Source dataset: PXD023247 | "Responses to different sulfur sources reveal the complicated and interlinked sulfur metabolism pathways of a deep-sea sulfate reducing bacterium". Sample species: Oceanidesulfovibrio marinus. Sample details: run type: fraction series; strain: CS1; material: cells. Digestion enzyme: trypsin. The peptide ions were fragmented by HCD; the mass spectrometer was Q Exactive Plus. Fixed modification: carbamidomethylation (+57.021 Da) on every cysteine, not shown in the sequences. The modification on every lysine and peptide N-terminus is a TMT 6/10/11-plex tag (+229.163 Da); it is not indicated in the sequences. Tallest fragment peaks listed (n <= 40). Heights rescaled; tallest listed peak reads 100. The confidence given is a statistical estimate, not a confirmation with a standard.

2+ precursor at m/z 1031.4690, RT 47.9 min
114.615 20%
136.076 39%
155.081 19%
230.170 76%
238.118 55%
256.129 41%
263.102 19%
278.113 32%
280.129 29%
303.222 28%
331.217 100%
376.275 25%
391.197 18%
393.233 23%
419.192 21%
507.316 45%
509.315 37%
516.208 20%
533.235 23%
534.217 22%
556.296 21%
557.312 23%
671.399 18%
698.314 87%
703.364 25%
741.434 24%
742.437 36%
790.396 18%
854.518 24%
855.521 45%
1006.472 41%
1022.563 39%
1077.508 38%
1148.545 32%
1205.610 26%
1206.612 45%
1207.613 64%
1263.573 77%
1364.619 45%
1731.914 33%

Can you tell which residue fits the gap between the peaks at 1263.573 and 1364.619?
Peak-to-peak difference 101.046; matches threonine (T), residue mass 101.048.

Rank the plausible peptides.
#1 YYFSSEAADTPGTYNF [99%]

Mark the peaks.
y2 +NF (280.129), y6 (698.314), b1 +Y (393.233), b2 +Y (556.296), b3 +F (703.364), b4 +S (790.396), b6 +SE (1006.472), b7 +A (1077.508), b8 +A (1148.545), b9 +D (1263.573), b10 +T (1364.619), y2-NH3 (263.102), internal TPG-H2O (238.118), internal TPG (256.129), internal PGTY (419.192), internal PGTYN (533.235), Imm-Y (136.076), tag ion (230.170)

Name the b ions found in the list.
b1, b2, b3, b4, b6, b7, b8, b9 and b10.

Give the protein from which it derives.
ABC transporter substrate-binding protein (E8L03_05610, A0ABX6NCW1), residues 502 to 517; it is shared, with other genes numbering 1.